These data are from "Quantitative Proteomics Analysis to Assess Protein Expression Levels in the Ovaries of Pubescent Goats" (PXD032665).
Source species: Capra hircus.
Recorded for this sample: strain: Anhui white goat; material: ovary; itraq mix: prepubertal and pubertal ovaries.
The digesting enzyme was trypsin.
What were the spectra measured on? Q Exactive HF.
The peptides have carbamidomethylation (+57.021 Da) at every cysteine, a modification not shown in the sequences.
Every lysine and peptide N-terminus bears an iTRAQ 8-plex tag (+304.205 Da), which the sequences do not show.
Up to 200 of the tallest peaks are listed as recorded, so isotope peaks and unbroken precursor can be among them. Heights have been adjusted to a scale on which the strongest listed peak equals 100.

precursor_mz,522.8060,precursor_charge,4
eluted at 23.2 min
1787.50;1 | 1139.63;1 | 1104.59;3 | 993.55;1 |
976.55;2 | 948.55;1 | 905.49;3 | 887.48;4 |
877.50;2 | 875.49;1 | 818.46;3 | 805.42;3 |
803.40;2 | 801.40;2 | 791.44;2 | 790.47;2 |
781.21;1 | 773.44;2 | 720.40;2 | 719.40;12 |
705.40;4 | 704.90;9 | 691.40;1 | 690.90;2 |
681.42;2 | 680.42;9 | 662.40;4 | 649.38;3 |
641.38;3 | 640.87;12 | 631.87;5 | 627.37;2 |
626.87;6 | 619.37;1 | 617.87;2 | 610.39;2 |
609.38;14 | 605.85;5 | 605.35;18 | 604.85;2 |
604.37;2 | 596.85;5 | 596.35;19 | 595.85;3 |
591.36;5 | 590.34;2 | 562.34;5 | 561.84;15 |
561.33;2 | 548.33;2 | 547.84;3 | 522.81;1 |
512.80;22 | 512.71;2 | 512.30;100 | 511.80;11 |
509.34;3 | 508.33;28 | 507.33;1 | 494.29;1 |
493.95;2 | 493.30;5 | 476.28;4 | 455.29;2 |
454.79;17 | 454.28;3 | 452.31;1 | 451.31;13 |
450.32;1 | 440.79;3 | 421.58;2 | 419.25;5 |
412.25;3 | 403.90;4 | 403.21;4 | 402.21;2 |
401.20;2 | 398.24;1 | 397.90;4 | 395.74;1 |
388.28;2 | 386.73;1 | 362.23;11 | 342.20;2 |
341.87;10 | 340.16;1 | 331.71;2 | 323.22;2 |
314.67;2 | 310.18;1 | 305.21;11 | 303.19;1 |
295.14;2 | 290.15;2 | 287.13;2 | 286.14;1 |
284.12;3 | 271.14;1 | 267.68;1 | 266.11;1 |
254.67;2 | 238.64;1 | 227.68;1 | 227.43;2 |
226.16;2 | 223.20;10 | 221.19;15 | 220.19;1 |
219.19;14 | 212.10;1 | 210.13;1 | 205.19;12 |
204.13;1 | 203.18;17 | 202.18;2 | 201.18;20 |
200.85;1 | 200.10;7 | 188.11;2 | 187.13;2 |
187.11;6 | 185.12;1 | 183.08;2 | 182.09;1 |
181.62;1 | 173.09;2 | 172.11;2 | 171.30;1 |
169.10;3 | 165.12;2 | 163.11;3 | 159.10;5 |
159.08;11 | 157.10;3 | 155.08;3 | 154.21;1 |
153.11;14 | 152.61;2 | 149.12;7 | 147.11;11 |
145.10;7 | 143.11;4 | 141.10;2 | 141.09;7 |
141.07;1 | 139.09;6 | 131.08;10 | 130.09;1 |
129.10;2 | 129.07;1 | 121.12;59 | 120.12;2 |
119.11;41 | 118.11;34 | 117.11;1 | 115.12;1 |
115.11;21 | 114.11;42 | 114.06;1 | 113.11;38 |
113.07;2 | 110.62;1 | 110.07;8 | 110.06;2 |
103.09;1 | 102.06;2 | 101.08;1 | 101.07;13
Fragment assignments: 451.31 y1+ | 226.16 y1++ | 508.33 y2+ | 254.67 y2++ | 609.38 y3+ | 680.42 y4+ | 362.23 b1+ | 419.25 b2+ | 476.28 b3+ | 454.79 b4++ | 512.30 b5++ | 561.84 b6++ | 605.35 b7++ | 640.87 b8++ | 704.90 b9++ | 662.40 y4-H2O+ | 331.71 y4-H2O++ | 790.47 y5-H2O+ | 791.44 y5-NH3+ | 395.74 y5-H2O++ | 948.55 y7-H2O+ | 596.35 b7-H2O++ | 631.87 b8-H2O++ | 522.81 p++++ | 131.08 internal SA-CO | 141.07 internal SA-H2O | 155.08 internal AT-H2O | 159.08 internal SA | 169.10 internal VS-H2O | 172.11 internal AQ-CO | 173.09 internal AT | 187.11 internal VS | 200.10 internal AQ | 271.14 internal AQA | 287.13 internal SAQ | 548.33 internal KD | 101.07 Imm-Q | 113.11 reporter | 114.11 reporter | 115.11 reporter | 115.12 reporter | 117.11 reporter | 118.11 reporter | 119.11 reporter | 120.12 reporter | 121.12 reporter | 188.11 internal VS 13C | 452.31 y1+ 13C | 455.29 b4++ 13C | 509.34 y2+ 13C | 512.80 b5++ 13C | 562.34 b6++ 13C | 596.85 b7-H2O++ 13C | 605.85 b7++ 13C | 610.39 y3+ 13C | 641.38 b8++ 13C | 681.42 y4+ 13C | 705.40 b9++ 13C
Candidate: GGGKDVSAQATGK
Est. probability: 0.99
Mods: only the fixed ones
Molecular formula: C68[13C]21H154N25[15N]3O28
Calculated mass: 2087.2103 Da
Matched intensity: 63%
Neutral mass: 2087.195 Da